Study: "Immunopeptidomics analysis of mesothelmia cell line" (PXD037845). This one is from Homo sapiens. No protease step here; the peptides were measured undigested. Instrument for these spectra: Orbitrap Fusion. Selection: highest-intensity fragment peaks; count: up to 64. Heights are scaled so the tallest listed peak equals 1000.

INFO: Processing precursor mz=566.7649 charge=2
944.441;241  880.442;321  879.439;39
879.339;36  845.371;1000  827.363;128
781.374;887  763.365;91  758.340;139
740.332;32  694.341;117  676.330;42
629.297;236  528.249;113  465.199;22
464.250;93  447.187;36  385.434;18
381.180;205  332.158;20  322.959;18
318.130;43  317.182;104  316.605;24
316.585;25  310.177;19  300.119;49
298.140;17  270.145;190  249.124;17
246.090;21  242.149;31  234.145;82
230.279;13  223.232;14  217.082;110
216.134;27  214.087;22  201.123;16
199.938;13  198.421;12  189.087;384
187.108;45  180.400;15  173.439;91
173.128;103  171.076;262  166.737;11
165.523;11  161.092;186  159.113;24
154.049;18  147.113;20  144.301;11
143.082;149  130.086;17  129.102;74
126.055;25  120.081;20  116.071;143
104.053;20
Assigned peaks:
  104.053 immonium M
  120.081 immonium F
  129.102 y1-H2O
  130.086 y1-NH3
  147.113 y1
  159.113 internal VS-CO
  161.092 a2
  171.076 b2-H2O
  173.128 internal TV-CO
  187.108 internal VS
  189.087 b2
  201.123 internal TV
  216.134 y2-H2O
  217.082 internal SE
  234.145 y2
  249.124 internal TF
  270.145 b3-H2O
  300.119 internal SET-H2O
  317.182 y3-CH4SO
  318.130 internal SET
  381.180 y3
  464.250 y4-CH4SO
  465.199 internal SETF
  528.249 y4
  629.297 y5
  694.341 y6-CH4SO
  740.332 y6-H2O
  758.340 y6
  781.374 y7-CH4SO
  827.363 y7-H2O
  845.371 y7
  880.442 y8-CH4SO
  944.441 y8
Potential peptides:
1. STVSETFM(+15.99)SK, confident, 99%
Theoretical neutral mass: 1131.5118 Da
Mass error: +3.0 ppm
Share of listed intensity explained: 84%
Backbone bonds with an ion: 8 of 9
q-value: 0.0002
Neutral mass: 1131.515 Da
Residues the ladder does not order: S1-T2